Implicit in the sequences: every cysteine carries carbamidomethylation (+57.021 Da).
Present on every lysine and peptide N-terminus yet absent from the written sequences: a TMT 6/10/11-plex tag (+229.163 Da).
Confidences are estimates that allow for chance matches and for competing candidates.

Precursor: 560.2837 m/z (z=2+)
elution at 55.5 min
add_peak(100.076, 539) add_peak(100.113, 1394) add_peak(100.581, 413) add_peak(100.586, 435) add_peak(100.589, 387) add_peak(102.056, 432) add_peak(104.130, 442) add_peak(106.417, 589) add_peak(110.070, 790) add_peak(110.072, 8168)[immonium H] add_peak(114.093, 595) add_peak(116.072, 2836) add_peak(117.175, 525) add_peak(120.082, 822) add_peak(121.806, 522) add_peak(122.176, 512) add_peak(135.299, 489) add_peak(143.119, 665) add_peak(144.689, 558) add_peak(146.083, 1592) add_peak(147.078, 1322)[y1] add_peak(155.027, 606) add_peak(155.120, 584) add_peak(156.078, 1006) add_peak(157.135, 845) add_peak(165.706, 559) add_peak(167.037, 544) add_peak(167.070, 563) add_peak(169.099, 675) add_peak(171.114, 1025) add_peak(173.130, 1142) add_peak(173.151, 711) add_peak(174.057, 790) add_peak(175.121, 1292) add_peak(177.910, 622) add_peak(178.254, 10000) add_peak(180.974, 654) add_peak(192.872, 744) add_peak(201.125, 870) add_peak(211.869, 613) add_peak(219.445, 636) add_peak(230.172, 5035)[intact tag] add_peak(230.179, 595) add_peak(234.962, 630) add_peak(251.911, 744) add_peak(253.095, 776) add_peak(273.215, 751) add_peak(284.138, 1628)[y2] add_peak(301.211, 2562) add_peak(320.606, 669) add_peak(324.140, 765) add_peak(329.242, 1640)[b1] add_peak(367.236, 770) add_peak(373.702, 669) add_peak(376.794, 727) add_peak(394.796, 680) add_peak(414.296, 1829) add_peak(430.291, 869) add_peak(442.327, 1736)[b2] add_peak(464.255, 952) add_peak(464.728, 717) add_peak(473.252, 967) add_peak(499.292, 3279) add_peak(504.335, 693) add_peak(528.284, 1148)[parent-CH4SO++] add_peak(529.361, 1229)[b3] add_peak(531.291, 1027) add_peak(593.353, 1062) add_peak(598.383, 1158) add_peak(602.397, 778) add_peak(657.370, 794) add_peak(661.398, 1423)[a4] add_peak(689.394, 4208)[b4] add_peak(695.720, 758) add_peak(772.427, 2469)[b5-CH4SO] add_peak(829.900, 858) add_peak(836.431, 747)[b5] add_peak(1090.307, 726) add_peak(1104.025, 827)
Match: VLSCM[Oxidation]HQ
Probability: 0.99
PTMs: oxidation on M5 | Error: +10.1 ppm | Cleavages seen: 6 of 6 | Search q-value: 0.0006 | Peptide ends: one end was not made by the enzyme | Stretches of unproven order: none

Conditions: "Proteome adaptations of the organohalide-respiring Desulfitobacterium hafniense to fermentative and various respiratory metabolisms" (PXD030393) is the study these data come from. The sample analysed here came from Desulfitobacterium hafniense DCB-2. Experimental condition: strain: DCB-2; material: cells; extract: OFF-Gel peptide fraction; fraction: 10. Proteins were digested with trypsin. Spectra from Orbitrap Fusion Lumos, fragmentation method HCD.